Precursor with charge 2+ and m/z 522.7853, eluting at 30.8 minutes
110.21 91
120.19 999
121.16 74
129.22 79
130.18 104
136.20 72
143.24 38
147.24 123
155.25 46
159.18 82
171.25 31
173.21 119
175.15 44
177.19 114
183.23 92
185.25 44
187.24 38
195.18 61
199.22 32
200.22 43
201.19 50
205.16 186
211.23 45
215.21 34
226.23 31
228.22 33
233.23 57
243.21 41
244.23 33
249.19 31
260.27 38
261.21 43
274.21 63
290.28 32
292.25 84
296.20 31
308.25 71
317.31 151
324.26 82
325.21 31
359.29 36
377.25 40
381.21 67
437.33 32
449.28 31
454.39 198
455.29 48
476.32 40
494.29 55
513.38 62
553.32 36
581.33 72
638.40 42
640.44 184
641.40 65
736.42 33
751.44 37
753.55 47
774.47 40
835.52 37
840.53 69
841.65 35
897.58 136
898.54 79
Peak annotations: 147.24 -> y1, 260.27 -> y2, 317.31 -> y3, 454.39 -> y4, 640.44 -> y5, 753.55 -> y6, 840.53 -> y7, 897.58 -> y8, 205.16 -> b2, 292.25 -> b3, 898.54 -> b8, 129.22 -> y1-18, 130.18 -> y1-17, 243.21 -> y2-17, 437.33 -> y4-17, 187.24 -> b2-18, 274.21 -> b3-18, 177.19 -> a2, 110.21 -> imm H, 159.18 -> imm W, 455.29 -> y4 13C, 641.40 -> y5 13C, 841.65 -> y7 13C
Sequence: FGSIWHGIK, almost certain, 99%
Chemical formula: C51H73N13O11
Calculated mass: 1043.5553 Da
Error: +0.8 ppm
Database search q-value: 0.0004
Taxon: Apis mellifera
Peptide ends: one end was not made by the enzyme
Stretches of unproven order: none

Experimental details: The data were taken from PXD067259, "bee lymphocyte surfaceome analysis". Derived from Apis mellifera. Sample details: material: hemocytes; extract: cell-surface tryptic shaving peptides. Proteolysis was carried out with trypsin. Acquisition: HCD on Orbitrap Exploris 240. Fragment tolerance: 0.5 m/z.